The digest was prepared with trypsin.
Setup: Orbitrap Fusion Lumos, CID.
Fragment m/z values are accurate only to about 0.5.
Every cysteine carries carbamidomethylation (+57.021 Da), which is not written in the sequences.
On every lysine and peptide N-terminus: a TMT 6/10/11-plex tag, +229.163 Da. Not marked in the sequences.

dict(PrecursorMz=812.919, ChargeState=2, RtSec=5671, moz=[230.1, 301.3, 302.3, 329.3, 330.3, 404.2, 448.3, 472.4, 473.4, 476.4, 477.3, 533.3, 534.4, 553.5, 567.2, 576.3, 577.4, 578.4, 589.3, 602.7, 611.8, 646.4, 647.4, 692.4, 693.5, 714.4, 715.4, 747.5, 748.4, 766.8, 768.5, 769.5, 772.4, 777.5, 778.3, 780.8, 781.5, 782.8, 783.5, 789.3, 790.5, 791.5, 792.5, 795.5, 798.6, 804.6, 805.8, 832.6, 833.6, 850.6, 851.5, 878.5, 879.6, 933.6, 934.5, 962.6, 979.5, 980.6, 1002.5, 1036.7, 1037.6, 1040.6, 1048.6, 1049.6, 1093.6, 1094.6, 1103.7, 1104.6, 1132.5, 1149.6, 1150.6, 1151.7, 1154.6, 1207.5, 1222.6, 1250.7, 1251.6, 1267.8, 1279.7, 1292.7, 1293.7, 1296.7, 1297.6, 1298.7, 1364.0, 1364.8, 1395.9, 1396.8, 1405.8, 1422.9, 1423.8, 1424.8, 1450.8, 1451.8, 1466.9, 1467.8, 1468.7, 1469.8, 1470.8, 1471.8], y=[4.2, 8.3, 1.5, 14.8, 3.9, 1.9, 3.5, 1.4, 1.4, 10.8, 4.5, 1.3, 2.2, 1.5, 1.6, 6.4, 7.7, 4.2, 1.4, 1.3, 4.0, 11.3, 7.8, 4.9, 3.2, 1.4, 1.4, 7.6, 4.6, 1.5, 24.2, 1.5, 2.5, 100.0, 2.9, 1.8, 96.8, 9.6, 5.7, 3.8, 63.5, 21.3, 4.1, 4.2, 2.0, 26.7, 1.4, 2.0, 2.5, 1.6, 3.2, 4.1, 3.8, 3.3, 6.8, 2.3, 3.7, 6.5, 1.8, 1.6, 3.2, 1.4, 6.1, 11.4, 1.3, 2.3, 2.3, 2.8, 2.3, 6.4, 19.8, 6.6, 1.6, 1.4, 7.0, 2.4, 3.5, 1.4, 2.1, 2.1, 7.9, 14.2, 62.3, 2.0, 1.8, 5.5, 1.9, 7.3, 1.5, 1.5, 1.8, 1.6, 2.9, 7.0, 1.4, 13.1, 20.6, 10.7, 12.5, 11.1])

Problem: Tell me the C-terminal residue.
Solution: Arginine (R)

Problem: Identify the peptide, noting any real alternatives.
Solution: VFTS[Formyl]WTGGGAAASR (prob. 90%)

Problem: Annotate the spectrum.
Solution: y4 at 404.2 | y8 at 646.4 | y9 +T at 747.5 | y10 +W at 933.6 | y11 +S[Formyl] at 1048.6 | y12 +T at 1149.6 | y13 +F at 1296.7 | b1 +V at 329.3 | b2 +F at 476.4 | b3 +T at 577.4 | b4 +S[Formyl] at 692.4 | b5 +W at 878.5 | b6 +T at 979.5 | b8 +GG at 1093.6 | b9 +G at 1150.6 | b11 +AA at 1292.7 | b13 +AS at 1450.8 | y13-NH3 at 1279.7 | b6-NH3 at 962.6 | a1 at 301.3 | a2 at 448.3 | b2 isotope at 477.3 | y9 isotope at 748.4 | b9 isotope at 1151.7

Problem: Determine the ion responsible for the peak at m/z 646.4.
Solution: m/z 646.4: y8, the last 8 residues (GGGAAASR), charge 1+.